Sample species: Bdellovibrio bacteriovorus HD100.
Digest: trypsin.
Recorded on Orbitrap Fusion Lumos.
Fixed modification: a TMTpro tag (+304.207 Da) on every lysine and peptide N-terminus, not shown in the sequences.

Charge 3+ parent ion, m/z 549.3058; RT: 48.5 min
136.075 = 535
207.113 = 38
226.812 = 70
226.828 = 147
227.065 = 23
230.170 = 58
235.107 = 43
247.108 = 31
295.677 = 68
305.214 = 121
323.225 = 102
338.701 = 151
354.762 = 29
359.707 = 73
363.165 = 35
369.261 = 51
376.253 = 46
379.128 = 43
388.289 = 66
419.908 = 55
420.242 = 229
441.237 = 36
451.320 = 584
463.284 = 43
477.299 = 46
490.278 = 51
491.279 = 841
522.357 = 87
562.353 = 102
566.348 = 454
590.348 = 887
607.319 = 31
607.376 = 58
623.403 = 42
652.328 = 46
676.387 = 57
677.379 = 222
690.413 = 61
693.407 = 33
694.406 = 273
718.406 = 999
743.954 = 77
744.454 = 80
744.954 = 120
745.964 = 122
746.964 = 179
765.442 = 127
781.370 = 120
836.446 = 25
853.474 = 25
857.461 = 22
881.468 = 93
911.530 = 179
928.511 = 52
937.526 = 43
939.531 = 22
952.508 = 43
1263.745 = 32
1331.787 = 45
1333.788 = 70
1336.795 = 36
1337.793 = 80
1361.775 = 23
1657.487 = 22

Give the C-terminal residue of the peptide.
Lysine, i.e. K.

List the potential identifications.
DAVQYAQDK, 0.99

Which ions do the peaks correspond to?
451.320: y(1)+
566.348: y(2)+
694.406: y(3)+
765.442: y(4)+
928.511: y(5)+
420.242: b(1)+
491.279: b(2)+
590.348: b(3)+
718.406: b(4)+
881.468: b(5)+
952.508: b(6)+
677.379: y(3)-NH3+
338.701: y(3)-H2O++
463.284: a(2)+
562.353: a(3)+
690.413: a(4)+
853.474: a(5)+
207.113: internal-YA-CO
235.107: internal-YA
363.165: internal-QYA
136.075: Y immonium
305.214: intact tag